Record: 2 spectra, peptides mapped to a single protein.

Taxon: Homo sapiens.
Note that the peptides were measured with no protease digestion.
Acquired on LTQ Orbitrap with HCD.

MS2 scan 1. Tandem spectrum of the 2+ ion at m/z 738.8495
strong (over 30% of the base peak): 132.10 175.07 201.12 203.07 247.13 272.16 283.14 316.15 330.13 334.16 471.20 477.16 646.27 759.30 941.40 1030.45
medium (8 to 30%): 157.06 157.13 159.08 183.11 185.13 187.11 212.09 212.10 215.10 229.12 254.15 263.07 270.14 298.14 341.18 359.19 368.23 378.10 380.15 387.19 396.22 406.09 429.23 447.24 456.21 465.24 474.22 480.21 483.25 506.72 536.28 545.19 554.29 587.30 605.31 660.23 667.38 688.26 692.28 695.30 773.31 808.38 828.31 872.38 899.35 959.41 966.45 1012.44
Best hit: VDDM(+15.99)PNALSALSDL [confident, 99%]
Assignments: 132.10: y1, 157.13: int. AL-CO, 159.08: int. SA, 175.07: int. SD-CO, 183.11: int. LS-H2O, 185.13: int. AL, 187.11: a2, 201.12: int. LS, 203.07: int. SD, 212.10: int. PN, 215.10: b2, 229.12: y2-H2O, 247.13: y2, 254.15: int. ALS-H2O, 263.07: int. DM(+15.99), 272.16: int. ALS, 283.14: int. PNA, 316.15: y3-H2O, 330.13: b3, 334.16: y3, 359.19: int. SALS, 378.10: int. DDM(+15.99), 387.19: int. ALSD, 396.22: int. PNAL, 429.23: y4-H2O, 447.24: y4, 477.16: b4, 483.25: int. PNALS, 554.29: int. PNALSA, 587.30: y6-H2O, 605.31: y6, 688.26: b6, 695.30: b7-CH4SO, 759.30: b7, 808.38: b8-CH4SO, 872.38: b8, 941.40: b9-H2O, 959.41: b9, 966.45: b10-CH4SO, 1012.44: b10-H2O, 1030.45: b10

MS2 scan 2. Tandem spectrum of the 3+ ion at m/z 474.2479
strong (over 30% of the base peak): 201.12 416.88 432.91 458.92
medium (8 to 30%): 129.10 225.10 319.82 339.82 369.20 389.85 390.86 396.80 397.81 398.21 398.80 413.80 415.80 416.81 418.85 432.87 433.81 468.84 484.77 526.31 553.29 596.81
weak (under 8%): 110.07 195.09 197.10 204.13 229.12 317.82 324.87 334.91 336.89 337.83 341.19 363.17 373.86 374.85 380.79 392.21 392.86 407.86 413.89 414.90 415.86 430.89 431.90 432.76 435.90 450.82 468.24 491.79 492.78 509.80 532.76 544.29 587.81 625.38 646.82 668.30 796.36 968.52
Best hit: DLSHGSAQVKGHGK [confident, 99%]
Assignments: 110.07: Imm-H, 129.10: y1-H2O, 201.12: a2, 204.13: y2, 229.12: b2, 341.19: y3, 369.20: y11+++, 398.21: y4, 435.90: y13+++, 468.24: prec-H2O+++, 484.77: y10++, 526.31: y5, 544.29: y11-H2O++, 553.29: y11++, 587.81: y12-H2O++, 596.81: y12++, 625.38: y6, 668.30: b7, 796.36: b8, 968.52: y10

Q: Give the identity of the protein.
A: Hemoglobin subunit alpha (HBA1, P69905).

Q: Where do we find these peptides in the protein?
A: DLSHGSAQVKGHGK (48-61), VDDMPNALSALSDL (74-87).

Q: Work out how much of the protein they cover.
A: The sequence coverage is 28 of 142 residues, equal to 20%.